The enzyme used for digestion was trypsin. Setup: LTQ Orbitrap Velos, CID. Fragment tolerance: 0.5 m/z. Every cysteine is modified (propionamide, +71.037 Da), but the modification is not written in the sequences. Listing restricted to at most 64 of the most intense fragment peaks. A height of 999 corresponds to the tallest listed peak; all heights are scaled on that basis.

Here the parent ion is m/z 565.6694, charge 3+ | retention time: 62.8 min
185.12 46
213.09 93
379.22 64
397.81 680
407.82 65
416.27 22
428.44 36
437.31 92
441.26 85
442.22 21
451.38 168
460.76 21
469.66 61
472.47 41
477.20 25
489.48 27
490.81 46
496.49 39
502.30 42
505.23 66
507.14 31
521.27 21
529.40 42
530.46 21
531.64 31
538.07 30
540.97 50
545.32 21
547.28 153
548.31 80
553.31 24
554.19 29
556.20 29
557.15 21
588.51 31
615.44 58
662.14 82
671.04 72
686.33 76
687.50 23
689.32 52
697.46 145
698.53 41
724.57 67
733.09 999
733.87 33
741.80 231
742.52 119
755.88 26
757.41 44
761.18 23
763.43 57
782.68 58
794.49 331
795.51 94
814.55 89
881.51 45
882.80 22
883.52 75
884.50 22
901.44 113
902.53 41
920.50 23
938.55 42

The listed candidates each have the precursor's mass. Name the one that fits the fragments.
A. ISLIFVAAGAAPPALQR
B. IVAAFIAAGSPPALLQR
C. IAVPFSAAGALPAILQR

B.

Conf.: 99%
Annotated peaks: 733.09 y15-H2O++, 397.81 y7++, 794.49 y7+, 741.80 y15++, 451.38 b10++, 697.46 y6+, 901.44 b10+, 795.51 y7+ 13C, 213.09 b2+, 814.55 b9+, 441.26 y8++, 662.14 y13-H2O++, 686.33 b7+, 671.04 y13++, 615.44 b6+, 540.97 y11++, 185.12 a2+, 881.51 y8+, 757.41 b8+, 502.30 b5+, 529.40 y4+, 938.55 y9+, 902.53 b10+ 13C, 698.53 y6+ 13C, 687.50 b7+ 13C, 416.27 y3+